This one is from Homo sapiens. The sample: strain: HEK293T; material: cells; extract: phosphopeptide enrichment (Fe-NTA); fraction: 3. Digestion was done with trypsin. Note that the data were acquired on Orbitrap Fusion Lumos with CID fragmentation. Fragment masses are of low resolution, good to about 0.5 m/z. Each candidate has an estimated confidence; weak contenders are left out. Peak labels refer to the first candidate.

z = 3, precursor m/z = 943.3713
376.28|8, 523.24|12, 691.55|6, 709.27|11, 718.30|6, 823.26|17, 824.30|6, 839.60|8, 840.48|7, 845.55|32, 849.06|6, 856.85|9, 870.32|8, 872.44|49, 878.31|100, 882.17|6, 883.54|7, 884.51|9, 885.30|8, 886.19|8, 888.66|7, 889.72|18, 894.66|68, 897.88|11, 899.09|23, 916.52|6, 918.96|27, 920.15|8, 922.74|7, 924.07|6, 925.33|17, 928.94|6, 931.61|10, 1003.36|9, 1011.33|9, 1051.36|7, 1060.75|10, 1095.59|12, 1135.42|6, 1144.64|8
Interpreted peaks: y1 at 376.28, y2 at 523.24, y4 at 709.27, y5 at 823.26, y12(2+) at 872.44, b5 at 882.17, b12(2+) at 889.72, b14(2+) at 1003.36, b15(2+) at 1060.75, b10-H3PO4(2+) at 718.30, b13-H3PO4(2+) at 897.88, b15-H3PO4(2+) at 1011.33, y5+i at 824.30
ID: (+229.16)-RVDS(+79.97)DSDS(+79.97)DS(+79.97)EDDINSVM(+15.99)K(+229.16) (unlikely, 30%) or (+229.16)-RVDSDS(+79.97)DS(+79.97)DS(+79.97)EDDINSVM(+15.99)K(+229.16) (unlikely, 30%) or (+229.16)-RVDS(+79.97)DS(+79.97)DSDS(+79.97)EDDINSVM(+15.99)K(+229.16) (unlikely, 30%) or (+229.16)-RVDS(+79.97)DS(+79.97)DS(+79.97)DSEDDINSVM(+15.99)K(+229.16) (unlikely, 10%)
Protein: Nipped-B-like protein (NIPBL, Q6KC79)
Residues: 2506-2524
Organism: Homo sapiens